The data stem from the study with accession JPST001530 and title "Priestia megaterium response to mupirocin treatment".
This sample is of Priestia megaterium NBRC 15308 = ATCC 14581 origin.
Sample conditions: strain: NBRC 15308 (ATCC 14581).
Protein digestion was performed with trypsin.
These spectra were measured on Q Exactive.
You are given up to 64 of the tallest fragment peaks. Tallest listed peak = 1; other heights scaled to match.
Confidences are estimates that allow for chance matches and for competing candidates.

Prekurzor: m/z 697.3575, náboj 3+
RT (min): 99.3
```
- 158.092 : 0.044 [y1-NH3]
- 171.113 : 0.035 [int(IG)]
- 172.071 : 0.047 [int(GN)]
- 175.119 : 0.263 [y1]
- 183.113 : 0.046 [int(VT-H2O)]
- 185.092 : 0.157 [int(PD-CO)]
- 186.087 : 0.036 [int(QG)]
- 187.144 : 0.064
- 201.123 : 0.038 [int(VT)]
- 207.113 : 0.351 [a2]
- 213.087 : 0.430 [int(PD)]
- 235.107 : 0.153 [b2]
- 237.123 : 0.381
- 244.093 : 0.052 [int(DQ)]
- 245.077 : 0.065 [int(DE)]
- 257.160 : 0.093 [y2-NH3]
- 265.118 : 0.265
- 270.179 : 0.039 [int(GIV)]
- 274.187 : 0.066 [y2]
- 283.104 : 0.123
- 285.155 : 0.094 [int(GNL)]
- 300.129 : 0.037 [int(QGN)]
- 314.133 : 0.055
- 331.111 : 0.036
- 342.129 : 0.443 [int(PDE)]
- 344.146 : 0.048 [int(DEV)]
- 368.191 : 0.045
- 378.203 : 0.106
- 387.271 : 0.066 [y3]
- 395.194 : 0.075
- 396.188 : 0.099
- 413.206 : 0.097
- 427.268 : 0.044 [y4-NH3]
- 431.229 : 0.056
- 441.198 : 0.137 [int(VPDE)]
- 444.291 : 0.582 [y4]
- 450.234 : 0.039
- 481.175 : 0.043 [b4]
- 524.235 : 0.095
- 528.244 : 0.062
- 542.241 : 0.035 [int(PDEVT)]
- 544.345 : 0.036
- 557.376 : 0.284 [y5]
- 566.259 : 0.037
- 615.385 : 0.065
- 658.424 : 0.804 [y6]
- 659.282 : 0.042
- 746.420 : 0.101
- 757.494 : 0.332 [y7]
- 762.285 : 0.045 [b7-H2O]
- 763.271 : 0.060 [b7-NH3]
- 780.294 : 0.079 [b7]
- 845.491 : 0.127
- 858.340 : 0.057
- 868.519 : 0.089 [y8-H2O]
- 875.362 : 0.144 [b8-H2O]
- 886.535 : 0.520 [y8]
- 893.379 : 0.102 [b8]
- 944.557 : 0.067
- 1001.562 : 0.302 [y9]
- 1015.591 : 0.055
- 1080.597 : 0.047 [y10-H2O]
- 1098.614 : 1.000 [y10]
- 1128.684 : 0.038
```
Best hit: SFMDQGNLVPDEVTIGIVR
Probability correct: 99%
Mods: none
Molecular formula: C91H148N24O30S
Share of listed intensity explained: 77%
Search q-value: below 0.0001
From protein: Adenylate kinase (adk, A0A0B6AEB3)
Measured neutral mass: 2089.051 Da
Looks chimeric with: TYLAVVMAVNALK [z=2] - b2 265.118, b3 378.203, y5 544.345, y6 615.385, y7 746.420, y8 845.491, y9 944.557, y10 1015.591, y11 1128.684